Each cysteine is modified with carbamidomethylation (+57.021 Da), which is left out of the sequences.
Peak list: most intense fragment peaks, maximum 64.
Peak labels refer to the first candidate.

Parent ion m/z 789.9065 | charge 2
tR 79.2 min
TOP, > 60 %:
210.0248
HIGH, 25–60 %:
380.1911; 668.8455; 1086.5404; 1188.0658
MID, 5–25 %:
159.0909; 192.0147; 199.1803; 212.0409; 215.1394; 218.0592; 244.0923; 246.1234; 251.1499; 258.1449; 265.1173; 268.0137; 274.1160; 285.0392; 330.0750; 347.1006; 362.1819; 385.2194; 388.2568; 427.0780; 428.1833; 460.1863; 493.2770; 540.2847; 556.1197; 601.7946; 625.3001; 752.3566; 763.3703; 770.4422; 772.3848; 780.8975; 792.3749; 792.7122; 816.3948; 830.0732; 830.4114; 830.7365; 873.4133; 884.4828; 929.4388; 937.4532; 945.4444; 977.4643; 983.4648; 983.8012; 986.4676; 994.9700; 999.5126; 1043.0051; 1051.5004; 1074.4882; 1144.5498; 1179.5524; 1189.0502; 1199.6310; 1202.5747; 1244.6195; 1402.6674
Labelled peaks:
388.2568,y4
770.4422,y8
884.4828,y9 +N
999.5126,y10 +D
1086.5404,y11 +S
1199.6310,y12 +L
668.8455,y13^2+ +H
380.1911,b3 +ELH
493.2770,b4 +L
362.1819,b3-H2O
215.1394,a2
780.8975,parent-H2O^2+
Leading candidate: ELHLSDNPLGDAGLK
How sure: confident
Bonds covered: 7 of 14
Source protein: Ribonuclease inhibitor (Rnh1, A0A061IDQ0)
Position in protein: 150-164
Organism: Cricetulus griseus
Neutral mass: 1577.798 Da

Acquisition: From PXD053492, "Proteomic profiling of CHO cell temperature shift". Sampled organism(s): Cricetulus griseus. Sample details: strain: CHO-K1 (monoclonal antibody producing); material: cells; medium: SFM-II; treatment: 37 °C (no shift). The digesting enzyme was trypsin. Instrument = Orbitrap Eclipse; fragmentation = HCD.